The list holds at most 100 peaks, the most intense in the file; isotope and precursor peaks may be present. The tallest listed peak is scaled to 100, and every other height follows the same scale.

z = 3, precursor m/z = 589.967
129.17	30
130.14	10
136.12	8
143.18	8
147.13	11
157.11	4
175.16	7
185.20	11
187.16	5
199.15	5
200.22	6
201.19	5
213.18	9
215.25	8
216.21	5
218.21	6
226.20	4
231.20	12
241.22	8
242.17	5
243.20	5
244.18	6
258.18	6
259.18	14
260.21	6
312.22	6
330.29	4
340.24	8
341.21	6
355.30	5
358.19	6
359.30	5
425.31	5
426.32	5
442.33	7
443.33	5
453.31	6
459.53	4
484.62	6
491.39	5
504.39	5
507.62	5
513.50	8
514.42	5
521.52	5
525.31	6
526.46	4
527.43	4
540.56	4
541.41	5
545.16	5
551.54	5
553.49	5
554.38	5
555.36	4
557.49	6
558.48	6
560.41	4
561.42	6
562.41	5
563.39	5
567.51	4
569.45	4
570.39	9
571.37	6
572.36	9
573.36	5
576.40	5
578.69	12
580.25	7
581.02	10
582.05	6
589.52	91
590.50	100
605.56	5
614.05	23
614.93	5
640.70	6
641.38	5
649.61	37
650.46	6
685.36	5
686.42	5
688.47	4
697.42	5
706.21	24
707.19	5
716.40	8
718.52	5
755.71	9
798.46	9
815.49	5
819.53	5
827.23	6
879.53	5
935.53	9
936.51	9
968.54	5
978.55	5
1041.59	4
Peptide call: EEVLAANNEIDKSHAK
Confidence: almost certain, 99%
Also possible: none found
PTMs: none | Molecular formula: C74H122N22O28 | Calculated monoisotopic mass: 1766.8799 Da | Share of listed intensity explained: 27% | Measured neutral mass: 1766.879 Da | Order taken from the database: N8-E9
Fragment matches: 147.13 = y1+; 218.21 = y2+; 355.30 = y3+; 442.33 = y4+; 570.39 = y5+; 685.36 = y6+; 798.46 = y7+; 1041.59 = y9+; 521.52 = y9++; 578.69 = y10++; 614.05 = y11++; 649.61 = y12++; 706.21 = y13++; 755.71 = y14++; 259.18 = b2+; 358.19 = b3+; 129.17 = y1-H2O+; 453.31 = b4-H2O+; 231.20 = a2+; 330.29 = a3+

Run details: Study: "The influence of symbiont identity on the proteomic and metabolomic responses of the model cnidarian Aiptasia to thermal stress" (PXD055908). Taxonomy: Exaiptasia diaphana. Sample conditions: material: host tissue fraction (symbionts removed). Digestion of the proteins employed trypsin. Run on Orbitrap Fusion Lumos, fragmented with HCD. Fragment masses are of low resolution, good to about 0.5 m/z.